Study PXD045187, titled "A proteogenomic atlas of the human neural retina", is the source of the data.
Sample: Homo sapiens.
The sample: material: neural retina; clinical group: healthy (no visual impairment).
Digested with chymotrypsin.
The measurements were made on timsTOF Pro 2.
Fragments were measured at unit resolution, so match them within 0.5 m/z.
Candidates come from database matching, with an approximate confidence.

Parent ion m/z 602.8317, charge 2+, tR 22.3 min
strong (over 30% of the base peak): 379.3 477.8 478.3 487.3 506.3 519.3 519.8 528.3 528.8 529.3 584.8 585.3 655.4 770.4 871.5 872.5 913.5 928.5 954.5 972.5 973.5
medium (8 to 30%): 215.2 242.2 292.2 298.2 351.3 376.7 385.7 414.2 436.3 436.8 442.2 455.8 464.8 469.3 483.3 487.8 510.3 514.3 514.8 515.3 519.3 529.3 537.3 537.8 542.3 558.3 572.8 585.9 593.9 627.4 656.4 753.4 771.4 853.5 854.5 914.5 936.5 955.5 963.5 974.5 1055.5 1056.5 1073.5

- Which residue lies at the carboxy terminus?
  It is leucine or isoleucine (L/I).

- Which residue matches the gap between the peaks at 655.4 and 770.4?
  Delta = 115.0; match: aspartate (D) (residue mass 115.0).

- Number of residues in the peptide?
  The peptide has 10 residues.

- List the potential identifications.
  KIHYLDTTTL
Chance of being right: 99%
Next best: nothing close

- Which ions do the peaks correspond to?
  215.2 -> y2-H2O; 242.2 -> b2; 351.3 -> a3; 379.3 -> b3; 514.3 -> a4; 542.3 -> b4; 593.9 -> parent-H2O 2+; 627.4 -> a5; 655.4 -> b5; 656.4 -> b5 M+1; 753.4 -> b6-NH3; 770.4 -> b6; 771.4 -> b6 M+1; 853.5 -> b7-H2O; 854.5 -> b7-NH3; 871.5 -> b7; 872.5 -> b7 M+1; 954.5 -> b8-H2O; 963.5 -> y8; 972.5 -> b8; 973.5 -> b8 M+1; 1055.5 -> b9-H2O; 1073.5 -> b9